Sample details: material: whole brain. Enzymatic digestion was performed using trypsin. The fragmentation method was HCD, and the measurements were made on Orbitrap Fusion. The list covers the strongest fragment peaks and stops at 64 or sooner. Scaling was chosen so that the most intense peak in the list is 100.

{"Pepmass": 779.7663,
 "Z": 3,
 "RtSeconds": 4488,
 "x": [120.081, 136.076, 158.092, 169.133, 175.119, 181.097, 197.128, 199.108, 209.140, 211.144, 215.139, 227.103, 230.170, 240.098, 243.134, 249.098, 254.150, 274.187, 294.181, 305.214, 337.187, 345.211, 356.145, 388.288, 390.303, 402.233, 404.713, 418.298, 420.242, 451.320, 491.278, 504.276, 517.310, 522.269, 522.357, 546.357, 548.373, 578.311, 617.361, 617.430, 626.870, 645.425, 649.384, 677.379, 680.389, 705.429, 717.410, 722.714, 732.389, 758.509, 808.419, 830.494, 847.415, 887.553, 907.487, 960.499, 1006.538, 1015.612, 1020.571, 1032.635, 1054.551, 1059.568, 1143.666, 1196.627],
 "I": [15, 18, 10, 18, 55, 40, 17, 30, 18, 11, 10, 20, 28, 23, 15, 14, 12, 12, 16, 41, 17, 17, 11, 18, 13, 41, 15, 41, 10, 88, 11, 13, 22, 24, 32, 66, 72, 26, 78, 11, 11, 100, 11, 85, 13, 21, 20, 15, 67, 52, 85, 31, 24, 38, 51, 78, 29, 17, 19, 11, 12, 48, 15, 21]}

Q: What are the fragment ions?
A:
m/z 451.320: y1
m/z 522.357: y2
m/z 1006.538: y6
m/z 491.278: b2
m/z 578.311: b3
m/z 677.379: b4
m/z 808.419: b5
m/z 907.487: b6
m/z 1020.571: b7
m/z 649.384: a4
m/z 356.145: internal-PEE
m/z 305.214: intact tag

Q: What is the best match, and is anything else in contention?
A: (tmtpro)-GESVMVLPTLPEEEAK(tmtpro) [confident, 99%]